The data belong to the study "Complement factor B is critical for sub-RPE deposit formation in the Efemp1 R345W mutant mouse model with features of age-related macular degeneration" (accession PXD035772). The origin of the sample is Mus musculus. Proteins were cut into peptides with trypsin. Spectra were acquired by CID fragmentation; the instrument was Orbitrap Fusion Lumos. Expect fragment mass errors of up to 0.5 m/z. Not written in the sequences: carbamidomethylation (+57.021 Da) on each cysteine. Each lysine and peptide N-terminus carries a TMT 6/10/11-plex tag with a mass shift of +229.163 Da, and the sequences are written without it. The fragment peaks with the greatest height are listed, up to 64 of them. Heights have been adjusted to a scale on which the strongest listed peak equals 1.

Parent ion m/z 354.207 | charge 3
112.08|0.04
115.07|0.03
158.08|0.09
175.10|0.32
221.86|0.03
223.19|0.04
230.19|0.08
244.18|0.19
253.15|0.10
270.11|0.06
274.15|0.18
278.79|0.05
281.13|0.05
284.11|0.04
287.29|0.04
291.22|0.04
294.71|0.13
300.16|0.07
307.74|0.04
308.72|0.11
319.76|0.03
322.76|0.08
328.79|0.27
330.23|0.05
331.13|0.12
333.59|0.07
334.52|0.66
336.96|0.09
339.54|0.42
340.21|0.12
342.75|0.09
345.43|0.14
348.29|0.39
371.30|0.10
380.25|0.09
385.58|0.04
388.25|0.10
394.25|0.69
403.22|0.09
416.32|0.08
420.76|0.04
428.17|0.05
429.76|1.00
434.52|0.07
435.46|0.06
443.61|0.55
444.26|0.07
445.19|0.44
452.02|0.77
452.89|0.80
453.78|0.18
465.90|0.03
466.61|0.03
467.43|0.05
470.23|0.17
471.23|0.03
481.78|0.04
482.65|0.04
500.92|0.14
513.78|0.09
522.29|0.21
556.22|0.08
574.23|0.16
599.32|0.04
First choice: TREGNVR
Probability correct: 99%
Molecular formula: C40[13C]4H78N15[15N]O14
Intensity explained: 35%
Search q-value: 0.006
Neutral mass: 1059.599 Da
Order taken from the database: none
Fragment matches:
y1-17 158.08
y1 175.10
y4^2 223.19
b2^2 or y6^3 244.18
y2 274.15
b3^2 308.72
b1 331.13
precursor-18^3 348.29
y3 388.25
b5^2 394.25
b6^2 443.61
y4 445.19
b2-17 470.23
b2-17 iso1 471.23
y5-18 556.22
y5 574.23
b3-17 599.32